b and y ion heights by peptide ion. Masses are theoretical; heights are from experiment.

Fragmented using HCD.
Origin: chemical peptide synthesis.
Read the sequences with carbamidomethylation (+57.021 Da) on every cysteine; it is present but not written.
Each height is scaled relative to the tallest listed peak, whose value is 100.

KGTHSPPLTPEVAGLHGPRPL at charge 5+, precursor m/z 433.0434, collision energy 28
132.102  4% y1
229.155  7% y2
256.135  2% b5++
304.661  17% b6++
307.171  1% b9+++
338.698  32% y6++
339.538  2% y10+++
353.188  83% b7++
395.240  3% y7++
409.730  78% b8++
414.903  100% y12+++
423.751  23% y8++
448.586  2% y13+++
459.269  70% y9++
460.253  54% b9++
482.309  17% y4
508.804  72% y10++
511.262  9% b5
539.330  58% y5
573.325  40% y11++
608.315  5% b6
621.851  67% y12++
672.375  3% y13++
676.389  23% y6
705.368  1% b7
789.473  2% y7
818.452  9% b8
846.494  9% y8
917.532  9% y9
919.500  6% b9
1016.600  3% y10

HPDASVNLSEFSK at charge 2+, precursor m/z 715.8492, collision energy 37
147.113  33% y1
234.145  66% y2
235.119  100% b2
350.146  4% b3
361.167  2% b7++
381.213  42% y3
417.709  2% b8++
421.183  6% b4
461.225  3% b9++
508.215  9% b5
510.256  16% y4
525.746  1% b10++
597.288  33% y5
607.283  9% b6
647.320  6% y12++
710.372  16% y6
721.326  29% b7
824.415  24% y7
834.410  9% b8
921.442  3% b9
923.483  10% y8
1010.515  11% y9
1050.485  12% b10
1081.552  19% y10
1196.579  18% y11
1197.553  9% b11
1284.585  1% b12
1293.632  21% y12

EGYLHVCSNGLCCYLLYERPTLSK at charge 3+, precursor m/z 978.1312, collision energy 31
147.113  19% y1
187.071  7% b2
234.145  28% y2
347.229  8% y3
350.135  20% b3
351.219  2% y6++
448.277  2% y4
497.272  9% y8++
545.329  24% y5
553.814  15% y9++
559.240  21% b10++
600.278  34% b5
610.356  6% y10++
615.782  11% b11++
691.888  4% y11++
695.798  10% b12++
699.346  35% b6
701.430  22% y6
771.903  5% y12++
775.813  7% b13++
830.473  35% y7
851.918  8% y13++
857.345  4% b14++
859.377  14% b7
908.460  3% y14++
936.971  4% y15++
970.429  4% b16++
993.536  100% y8
993.992  4% y16++
1037.508  8% y17++
1060.452  7% b9
1106.620  91% y9
1117.473  46% b10
1167.058  15% y19++
1219.704  52% y10
1230.557  24% b11
1235.587  18% y20++
1293.582  3% b21++
1350.124  3% b22++
1382.768  25% y11
1390.588  10% b12
1542.798  21% y12
1550.619  5% b13
1702.829  14% y13
1713.682  3% b14
1826.766  3% b15

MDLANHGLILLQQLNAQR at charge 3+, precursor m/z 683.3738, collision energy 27
175.119  16% y1
247.075  7% b2
303.178  11% y2
360.159  4% b3
374.215  18% y3
426.705  8% b8++
429.233  6% y7++
483.247  14% b9++
485.775  10% y8++
488.258  68% y4
539.789  21% b10++
542.317  3% y9++
596.331  3% b11++
598.859  3% y10++
601.342  70% y5
660.361  6% b12++
682.298  5% b6
724.390  15% b13++
729.400  100% y6
739.319  4% b7
780.932  4% b14++
837.953  4% b15++
844.981  4% y15++
852.403  33% b8
857.459  84% y7
873.472  5% b16++
901.523  7% y16++
937.501  5% b17++
959.037  6% y17++
965.487  80% b9
970.543  29% y8
1078.571  82% b10
1083.627  9% y9
1191.655  34% b11
1319.714  13% b12

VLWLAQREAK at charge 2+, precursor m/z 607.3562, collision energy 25
147.113  11% y1
213.160  19% b2
218.150  28% y2
347.193  2% y3
399.239  24% b3
408.240  3% y7++
498.785  4% b8++
501.280  100% y8++
503.294  5% y4
512.323  6% b4
534.303  2% b9++
557.822  29% y9++
583.360  3% b5
631.352  13% y5
702.389  37% y6
815.473  26% y7
867.520  2% b7
996.562  19% b8
1001.553  28% y8
1067.600  10% b9

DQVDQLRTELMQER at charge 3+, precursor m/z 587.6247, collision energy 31
175.119  5% y1
244.093  36% b2
343.161  3% b3
432.220  3% y3
531.772  8% y8++
563.261  6% y4
588.314  14% y9++
652.343  26% y10++
676.345  7% y5
709.856  77% y11++
759.391  100% y12++
805.387  1% y6
906.435  4% y7

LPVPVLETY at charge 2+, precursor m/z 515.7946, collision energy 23
182.081  100% y1
211.144  7% b2
283.129  58% y2
310.213  18% b3
412.171  4% y3
506.334  16% b5
525.255  4% y4
619.418  19% b6
721.377  15% y6
748.460  61% b7
849.508  66% b8

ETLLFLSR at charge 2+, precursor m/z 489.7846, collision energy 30
175.119  8% y1
231.098  9% b2
262.151  16% y2
318.197  2% y5++
344.182  6% b3
375.235  45% y3
522.303  100% y4
635.388  48% y5
748.472  28% y6
849.519  3% y7

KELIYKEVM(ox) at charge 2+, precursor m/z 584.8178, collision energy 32
166.053  84% y1
258.145  30% b2
265.122  36% y2
371.229  33% b3
394.164  7% y3
452.761  10% b7++
484.313  21% b4
502.295  10% b8++
522.259  48% y4
647.376  44% b5
685.323  100% y5
775.471  11% b6
798.407  51% y6
904.514  15% b7
911.491  75% y7
1003.582  18% b8
1040.533  44% y8

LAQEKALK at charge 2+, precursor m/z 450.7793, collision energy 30
147.113  69% y1
185.128  58% b2
260.197  8% y2
331.234  9% y3
358.719  33% y6++
394.237  84% y7++
459.329  19% y4
570.325  10% b5
588.372  47% y5
641.362  28% b6
716.430  95% y6
754.446  11% b7
787.467  100% y7

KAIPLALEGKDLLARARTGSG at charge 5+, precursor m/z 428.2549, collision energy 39
163.071  6% y2
200.139  12% b2
220.093  1% y3
313.223  80% b3
321.140  2% y4
352.694  1% y7++
388.212  5% y8++
410.276  58% b4
434.581  6% y13+++
444.754  9% y9++
477.242  2% y5
501.296  74% y10++
515.290  4% y15+++
523.360  17% b5
538.969  3% y16+++
548.279  13% y6
558.810  55% y11++
594.397  4% b6
622.857  16% y12++
651.368  100% y13++
715.889  94% y14++
772.431  15% y15++
807.950  7% y16++
864.492  2% y17++

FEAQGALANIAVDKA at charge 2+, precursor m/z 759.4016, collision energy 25
218.150  14% y2
277.118  100% b2
333.177  43% y3
348.155  44% b3
432.245  25% y4
476.214  33% b4
503.282  37% y5
533.235  8% b5
585.828  15% y12++
604.273  16% b6
616.366  10% y6
621.346  34% y13++
685.867  3% y14++
714.878  2% b14++
717.357  13% b7
730.409  24% y7
788.394  8% b8
801.446  49% y8
902.437  4% b9
914.531  46% y9
985.568  21% y10
1015.521  11% b10
1042.589  88% y11
1086.558  5% b11
1170.648  21% y12
1185.626  7% b12
1241.685  29% y13
1300.653  2% b13

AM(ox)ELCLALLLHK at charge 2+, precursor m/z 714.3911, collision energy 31
147.113  13% y1
219.080  77% b2
284.172  67% y2
348.122  96% b3
397.256  38% y3
461.206  23% b4
484.292  5% y8++
510.340  35% y4
540.834  3% y9++
621.237  7% b5
623.424  31% y5
678.873  9% y11++
694.461  54% y6
734.321  5% b6
805.358  7% b7
807.545  43% y7
918.442  6% b8
967.576  100% y8
1031.526  6% b9
1080.660  47% y9
1144.610  2% b10
1209.702  64% y10

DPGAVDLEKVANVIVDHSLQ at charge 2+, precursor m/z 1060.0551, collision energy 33
147.076  20% y1
213.087  19% b2
260.160  6% y2
270.108  48% b3
341.146  100% b4
347.193  6% y3
440.214  86% b5
484.251  65% y4
555.241  45% b6
599.278  56% y5
605.309  5% b12++
654.843  8% b13++
661.875  2% y12++
668.325  39% b7
698.347  36% y6
711.385  5% b14++
760.920  5% b15++
782.938  4% y14++
797.368  37% b8
811.431  32% y7
818.433  4% b16++
840.452  7% y15++
886.963  13% b17++
889.986  8% y16++
910.499  12% y8
925.463  11% b9
930.479  26% b18++
954.015  12% y18++
987.021  12% b19++
1002.542  82% y19++
1024.542  33% y9
1095.568  36% b11
1194.648  19% y11
1209.611  4% b12
1308.679  5% b13
1322.743  8% y12